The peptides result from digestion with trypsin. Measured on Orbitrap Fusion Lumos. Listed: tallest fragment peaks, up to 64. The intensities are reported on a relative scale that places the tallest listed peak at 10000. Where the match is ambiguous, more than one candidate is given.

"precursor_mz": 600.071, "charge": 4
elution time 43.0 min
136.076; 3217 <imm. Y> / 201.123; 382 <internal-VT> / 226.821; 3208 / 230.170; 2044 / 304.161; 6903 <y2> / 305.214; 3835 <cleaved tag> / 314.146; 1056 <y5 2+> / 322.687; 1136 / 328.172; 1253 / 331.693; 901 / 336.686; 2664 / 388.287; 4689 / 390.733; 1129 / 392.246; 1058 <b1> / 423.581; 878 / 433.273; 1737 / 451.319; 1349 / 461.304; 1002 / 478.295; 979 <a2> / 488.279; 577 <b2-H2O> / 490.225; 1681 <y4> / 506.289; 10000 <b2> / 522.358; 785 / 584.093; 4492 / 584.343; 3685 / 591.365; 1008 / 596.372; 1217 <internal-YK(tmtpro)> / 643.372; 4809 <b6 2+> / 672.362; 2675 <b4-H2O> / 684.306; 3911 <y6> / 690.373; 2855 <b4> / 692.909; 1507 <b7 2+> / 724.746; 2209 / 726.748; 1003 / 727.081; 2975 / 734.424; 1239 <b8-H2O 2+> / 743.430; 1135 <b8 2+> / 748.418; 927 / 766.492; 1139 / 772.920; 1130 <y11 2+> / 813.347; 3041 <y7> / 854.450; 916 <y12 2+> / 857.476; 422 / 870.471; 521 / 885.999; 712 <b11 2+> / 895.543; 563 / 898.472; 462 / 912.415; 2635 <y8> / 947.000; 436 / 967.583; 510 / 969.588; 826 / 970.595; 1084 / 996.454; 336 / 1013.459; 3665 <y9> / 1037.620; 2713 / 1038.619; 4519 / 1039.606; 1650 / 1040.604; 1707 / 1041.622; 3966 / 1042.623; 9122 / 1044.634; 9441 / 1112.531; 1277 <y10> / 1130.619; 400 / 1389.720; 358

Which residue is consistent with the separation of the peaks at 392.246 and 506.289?
Gap 114.043: asparagine (N), residue mass 114.043.

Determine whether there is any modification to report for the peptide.
Yes, the peptide is modified: a TMTpro tag on the N-terminus and a TMTpro tag on K6.

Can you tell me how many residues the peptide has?
16 residues long.

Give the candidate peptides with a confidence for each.
  (tmtpro)-SNPSYK(tmtpro)VTVEGHADER 0.99